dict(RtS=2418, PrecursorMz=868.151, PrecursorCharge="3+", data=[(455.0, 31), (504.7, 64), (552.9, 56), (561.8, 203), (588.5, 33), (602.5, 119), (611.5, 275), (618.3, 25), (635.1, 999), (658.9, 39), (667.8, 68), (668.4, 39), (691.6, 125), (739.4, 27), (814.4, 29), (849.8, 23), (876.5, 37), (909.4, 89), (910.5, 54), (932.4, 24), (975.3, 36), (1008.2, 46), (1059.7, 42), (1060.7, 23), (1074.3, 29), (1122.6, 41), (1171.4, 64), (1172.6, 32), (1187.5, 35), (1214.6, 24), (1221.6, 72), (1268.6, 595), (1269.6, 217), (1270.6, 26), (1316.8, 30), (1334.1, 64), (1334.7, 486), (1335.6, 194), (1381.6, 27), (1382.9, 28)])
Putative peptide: QLRPLTAEVNVLPPVVHGSAMFAR
Estimated probability: 0.90
Next best: n/a
Elemental formula: C117H192N34O31S; Matched intensity: 89%; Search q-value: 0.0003; Organism: Akkermansia muciniphila; Observed mass: 2601.431 Da; Order not fixed by the main ion series: Q1-E8, G18-A23
Peak assignments:
739.4 → y7
876.5 → y8
975.3 → y9
1074.3 → y10
1171.4 → y11
1268.6 → y12
635.1 → y12²⁺
1381.6 → y13
691.6 → y13²⁺
909.4 → b8
504.7 → b9²⁺
1122.6 → b10
561.8 → b10²⁺
1221.6 → b11
611.5 → b11²⁺
1334.7 → b12
667.8 → b12²⁺
814.4 → b15²⁺
1214.6 → b23²⁺
1316.8 → b12-H2O
658.9 → b12-H2O²⁺
602.5 → y17-H2O³⁺ or b11-H2O²⁺
910.5 → b8 iso1
1172.6 → y11 iso1
1269.6 → y12 iso1
1335.6 → b12 iso1

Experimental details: The sample was sourced from Akkermansia muciniphila ATCC BAA-835. Conditions of this sample: strain: Muc T (ATCC BAA-835); material: cells; genotype: wild type; medium: basal medium with 0.5% purified mucin; time: 15 h. The proteins had been digested by trypsin. Instrument = LTQ Orbitrap; fragmentation = CID. The fragment scans are low resolution (about ±0.5 m/z).